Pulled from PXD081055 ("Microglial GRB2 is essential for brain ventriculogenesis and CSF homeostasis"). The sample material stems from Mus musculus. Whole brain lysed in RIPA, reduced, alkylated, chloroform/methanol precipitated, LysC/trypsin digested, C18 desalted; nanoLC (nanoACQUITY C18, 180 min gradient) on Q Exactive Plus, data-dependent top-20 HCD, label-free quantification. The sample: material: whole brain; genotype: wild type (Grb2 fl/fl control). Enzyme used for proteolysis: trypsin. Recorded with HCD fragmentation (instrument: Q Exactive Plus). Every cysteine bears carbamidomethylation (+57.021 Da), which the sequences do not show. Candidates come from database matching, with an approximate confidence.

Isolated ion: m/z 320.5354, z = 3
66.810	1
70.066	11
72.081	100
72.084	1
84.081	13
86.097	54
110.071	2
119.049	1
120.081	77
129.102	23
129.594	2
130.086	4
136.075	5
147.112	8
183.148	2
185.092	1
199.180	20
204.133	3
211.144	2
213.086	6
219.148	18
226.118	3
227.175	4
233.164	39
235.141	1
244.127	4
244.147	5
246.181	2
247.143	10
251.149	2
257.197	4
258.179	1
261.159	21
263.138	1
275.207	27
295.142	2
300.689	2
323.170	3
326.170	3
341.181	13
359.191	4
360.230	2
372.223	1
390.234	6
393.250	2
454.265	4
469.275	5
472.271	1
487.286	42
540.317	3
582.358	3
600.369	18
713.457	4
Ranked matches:
1. VFLLPDKK (0.99)
Mods: none | Molecular formula: C47H78N10O11 | Monoisotopic mass: 958.5852 Da | Precursor error: -0.8 ppm | Bond coverage: 6 of 7 | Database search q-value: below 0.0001 | Observed mass: 958.584 Da | Order not shown by the fragments: V1-F2
Fragment ions: 70.066 = immonium P; 72.081 = immonium V; 84.081 = immonium K-NH3; 86.097 = immonium L/I; 120.081 = immonium F; 129.102 = y1-H2O; 129.594 = y2-NH3++; 130.086 = y1-NH3; 147.112 = y1; 183.148 = int LP-CO; 185.092 = int PD-CO; 199.180 = int LL-CO; 211.144 = int LP; 213.086 = int PD; 219.148 = a2; 227.175 = int LL; 233.164 = int FL-CO; 235.141 = y4-H2O++; 244.127 = int DK; 244.147 = y4++; 247.143 = b2; 257.197 = y2-H2O; 258.179 = y2-NH3; 261.159 = int FL; 275.207 = y2; 300.689 = y5++; 326.170 = int LPD; 341.181 = int PDK; 360.230 = b3; 372.223 = y3-H2O; 390.234 = y3; 454.265 = int LPDK; 469.275 = y4-H2O; 487.286 = y4; 582.358 = y5-H2O; 600.369 = y5; 713.457 = y6